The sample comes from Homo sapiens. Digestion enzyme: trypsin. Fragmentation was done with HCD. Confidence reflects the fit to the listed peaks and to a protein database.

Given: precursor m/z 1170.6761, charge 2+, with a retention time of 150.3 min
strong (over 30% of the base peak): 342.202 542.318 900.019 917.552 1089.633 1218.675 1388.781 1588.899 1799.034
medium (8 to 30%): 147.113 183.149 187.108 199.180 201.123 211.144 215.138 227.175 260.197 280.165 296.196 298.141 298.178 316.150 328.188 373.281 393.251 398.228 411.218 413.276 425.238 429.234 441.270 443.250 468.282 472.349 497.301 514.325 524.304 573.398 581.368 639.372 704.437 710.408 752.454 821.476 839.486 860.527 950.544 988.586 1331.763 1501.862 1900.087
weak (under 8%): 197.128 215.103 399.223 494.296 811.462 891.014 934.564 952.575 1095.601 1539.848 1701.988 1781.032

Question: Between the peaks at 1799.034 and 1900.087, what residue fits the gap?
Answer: The gap comes to 101.053. The residue that fits is threonine (T), residue mass 101.048.

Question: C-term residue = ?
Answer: Lysine (K).

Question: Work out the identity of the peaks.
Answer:
mz,ion
147.11,y1
260.20,y2
373.28,y3
472.35,y4
573.40,y5
704.44,y6
860.53,y8
917.55,y9
988.59,y10
1089.63,y11
1218.68,y12
1331.76,y13
1388.78,y14
1501.86,y15
1588.90,y16
1701.99,y17
1799.03,y18
900.02,y18++
1900.09,y19
950.54,y19++
227.18,b2
342.20,b3
441.27,b4
542.32,b5
639.37,b6
752.45,b7
839.49,b8
952.58,b9
1781.03,y18-H2O
891.01,y18-H2O++
524.30,b5-H2O
821.48,b8-H2O
934.56,b9-H2O
199.18,a2
413.28,a4
514.33,a5
183.15,internal PL-CO
187.11,internal DV-CO
201.12,internal VT
211.14,internal PL
215.10,internal DV
280.17,internal VTP-H2O
298.14,internal DVT-H2O
298.18,internal VTP
316.15,internal DVT
328.19,internal LDV
399.22,internal TPLS
429.23,internal LDVT
468.28,internal PLSLG
581.37,internal PLSLGI

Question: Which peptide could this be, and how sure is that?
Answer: LLDVTPLSLGIETAGGVMTVLIK (almost certain, 99%)

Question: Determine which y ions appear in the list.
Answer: y1, y2, y3, y4, y5, y6, y8, y9, y10, y11, y12, y13, y14, y15, y16, y17, y18 and y19.